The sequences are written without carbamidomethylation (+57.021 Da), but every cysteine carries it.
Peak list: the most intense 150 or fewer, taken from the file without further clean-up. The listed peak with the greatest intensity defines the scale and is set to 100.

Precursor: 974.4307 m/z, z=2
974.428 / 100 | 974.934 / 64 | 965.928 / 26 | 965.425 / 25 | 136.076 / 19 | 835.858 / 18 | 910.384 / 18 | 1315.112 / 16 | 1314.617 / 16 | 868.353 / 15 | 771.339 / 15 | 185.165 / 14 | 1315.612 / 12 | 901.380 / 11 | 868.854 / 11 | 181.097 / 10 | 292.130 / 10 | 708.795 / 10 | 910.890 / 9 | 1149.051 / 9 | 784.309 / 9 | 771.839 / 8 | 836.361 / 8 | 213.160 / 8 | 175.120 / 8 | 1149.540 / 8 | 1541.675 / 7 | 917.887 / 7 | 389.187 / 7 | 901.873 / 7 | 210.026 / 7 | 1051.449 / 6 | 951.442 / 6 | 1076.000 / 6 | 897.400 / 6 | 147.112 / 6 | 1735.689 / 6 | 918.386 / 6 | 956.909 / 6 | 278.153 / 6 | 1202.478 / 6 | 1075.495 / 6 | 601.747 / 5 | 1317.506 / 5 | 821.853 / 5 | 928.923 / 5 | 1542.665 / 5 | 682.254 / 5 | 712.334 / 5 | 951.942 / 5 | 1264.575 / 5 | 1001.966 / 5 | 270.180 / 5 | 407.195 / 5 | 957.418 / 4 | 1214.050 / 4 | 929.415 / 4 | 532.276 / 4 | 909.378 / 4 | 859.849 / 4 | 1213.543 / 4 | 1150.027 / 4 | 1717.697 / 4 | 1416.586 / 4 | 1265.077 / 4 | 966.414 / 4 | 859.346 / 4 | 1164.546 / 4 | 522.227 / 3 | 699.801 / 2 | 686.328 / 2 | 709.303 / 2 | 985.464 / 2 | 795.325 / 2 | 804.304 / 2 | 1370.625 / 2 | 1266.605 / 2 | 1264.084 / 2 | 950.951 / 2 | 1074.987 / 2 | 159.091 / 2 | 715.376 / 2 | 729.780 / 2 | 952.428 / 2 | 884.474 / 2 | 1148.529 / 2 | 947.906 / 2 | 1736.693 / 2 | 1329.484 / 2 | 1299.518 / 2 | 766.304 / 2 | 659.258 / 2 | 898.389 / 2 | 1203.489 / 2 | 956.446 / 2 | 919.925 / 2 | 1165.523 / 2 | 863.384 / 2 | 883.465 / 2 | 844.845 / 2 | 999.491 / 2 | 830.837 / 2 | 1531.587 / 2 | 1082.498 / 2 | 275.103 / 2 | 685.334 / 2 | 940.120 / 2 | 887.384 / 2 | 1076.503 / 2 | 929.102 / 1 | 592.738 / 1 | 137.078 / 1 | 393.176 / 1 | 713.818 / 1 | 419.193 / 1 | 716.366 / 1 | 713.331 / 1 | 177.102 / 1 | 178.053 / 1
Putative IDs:
1. LVGFDVDIANALCDEMK with a calcium ion in place of two protons (+37.947 Da) (unlocalised) [90%]
Precursor neutral mass: 1946.847 Da
Assigned peaks: 974.428 [precursor++], 974.934 [precursor++ iso1], 965.928 [precursor-H2O++ iso1], 965.425 [precursor-H2O++], 868.353 [y15++], 185.165 [a2], 868.854 [y15++ iso1], 708.795 [y12++], 784.309 [b7], 213.160 [b2], 1541.675 [b14], 917.887 [y16++], 389.187 [y3-H2O], 1051.449 [y9], 897.400 [b8], 147.112 [y1], 1735.689 [y15], 918.386 [y16++ iso1], 278.153 [y2], 1317.506 [y11], 1542.665 [b14 iso1], 682.254 [y5], 270.180 [b3], 407.195 [y3], 532.276 [b5], 909.378 [y16-NH3++], 859.849 [y15-H2O++ iso1], 1717.697 [y15-H2O], 1416.586 [y12], 859.346 [y15-H2O++], 1164.546 [y10], 522.227 [y4], 699.801 [y12-H2O++], 709.303 [y12++ iso1], 795.325 [y6], 1266.605 [b12], 1736.693 [y15 iso1], 1299.518 [y11-H2O], 766.304 [y13++], 659.258 [y11++], 830.837 [y14-H2O++], 1531.587 [y13], 1082.498 [b10], 419.193 [internal VGFD]

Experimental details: Digestion enzyme: trypsin. What were the spectra measured on? Q Exactive.